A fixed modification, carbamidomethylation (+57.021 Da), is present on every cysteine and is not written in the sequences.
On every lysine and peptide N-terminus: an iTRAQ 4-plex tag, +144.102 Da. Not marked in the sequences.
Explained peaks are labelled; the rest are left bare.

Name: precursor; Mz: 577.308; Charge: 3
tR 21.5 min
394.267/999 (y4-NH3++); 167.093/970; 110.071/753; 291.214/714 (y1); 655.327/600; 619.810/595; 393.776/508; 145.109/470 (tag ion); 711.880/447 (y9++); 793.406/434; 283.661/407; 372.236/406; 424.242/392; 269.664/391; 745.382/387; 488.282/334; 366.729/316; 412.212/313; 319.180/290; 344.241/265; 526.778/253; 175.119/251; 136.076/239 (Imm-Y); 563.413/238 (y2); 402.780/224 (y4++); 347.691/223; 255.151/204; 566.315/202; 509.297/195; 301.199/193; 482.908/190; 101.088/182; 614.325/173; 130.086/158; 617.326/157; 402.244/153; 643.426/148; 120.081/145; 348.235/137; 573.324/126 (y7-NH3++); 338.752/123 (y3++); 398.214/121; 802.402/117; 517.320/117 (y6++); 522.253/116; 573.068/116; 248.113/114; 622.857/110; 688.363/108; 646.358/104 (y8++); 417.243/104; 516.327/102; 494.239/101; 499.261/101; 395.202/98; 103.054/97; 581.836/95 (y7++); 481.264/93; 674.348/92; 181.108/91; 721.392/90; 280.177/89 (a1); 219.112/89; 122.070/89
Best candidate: YMEENDQLKK
P(correct): 99%
Elemental formula: C67[13C]9H124N17[15N]3O23S; Calculated monoisotopic mass: 1728.9082 Da; Matched intensity: 25%; Bonds covered: 8 of 9; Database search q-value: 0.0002; From protein: B-cell receptor-associated protein 31 (BCAP31, P51572); Precursor neutral mass: 1728.902 Da

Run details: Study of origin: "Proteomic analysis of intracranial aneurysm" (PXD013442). Sample source (organism): Homo sapiens. Experimental condition: material: brain vessel tissue; groups in itraq mix: control and three intracranial aneurysm subgroups (pooled). Cleaved with trypsin. Setup: LTQ Orbitrap, HCD.